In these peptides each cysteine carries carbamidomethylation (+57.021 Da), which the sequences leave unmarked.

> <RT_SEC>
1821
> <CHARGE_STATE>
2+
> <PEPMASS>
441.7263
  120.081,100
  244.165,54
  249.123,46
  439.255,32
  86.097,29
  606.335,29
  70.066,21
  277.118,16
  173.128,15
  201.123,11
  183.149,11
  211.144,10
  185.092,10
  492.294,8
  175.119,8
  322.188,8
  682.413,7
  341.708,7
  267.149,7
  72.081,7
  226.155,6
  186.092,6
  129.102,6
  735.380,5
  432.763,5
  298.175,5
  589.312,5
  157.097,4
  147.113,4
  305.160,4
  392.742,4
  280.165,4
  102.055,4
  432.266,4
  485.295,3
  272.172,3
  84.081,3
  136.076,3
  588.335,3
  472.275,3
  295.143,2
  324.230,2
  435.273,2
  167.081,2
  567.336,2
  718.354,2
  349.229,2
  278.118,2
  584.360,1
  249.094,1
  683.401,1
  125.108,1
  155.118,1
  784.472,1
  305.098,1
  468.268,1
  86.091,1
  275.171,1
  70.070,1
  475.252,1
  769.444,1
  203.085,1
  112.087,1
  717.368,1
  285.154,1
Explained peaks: 175.119 = y1 +R, 322.188 = y2 +F, 435.273 = y3 +I, 492.294 = y4 +G, 606.335 = y5 +N, 735.380 = y6 +E, 277.118 = b2 +FE, 305.160 = y2-17, 589.312 = y5-17, 717.368 = y6-18, 718.354 = y6-17, 249.123 = a2, 285.154 = int. NGI, 86.097 = immonium L/I, 102.055 = immonium E, 112.087 = immonium R-17, 120.081 = immonium F
Assignment: FENGIFR
Reliability: confident, 99%
Mods: none
Elemental formula: C41H59N11O11
Monoisotopic mass: 881.4396 Da
Mass error: -1.7 ppm
Likely interfering peptide: LSPILDPK, 2+, precursor 441.77. Ions: 147.113 = y1, 201.123 = b2, 244.165 = y2, 298.175 = b3, 472.275 = y4, 682.413 = y6, 769.444 = y7

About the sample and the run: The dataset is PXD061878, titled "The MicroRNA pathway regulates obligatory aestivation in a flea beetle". The specimen is from Psylliodes chrysocephalus. Digest: trypsin. Instrument used: Q Exactive. Fragmentation used: HCD.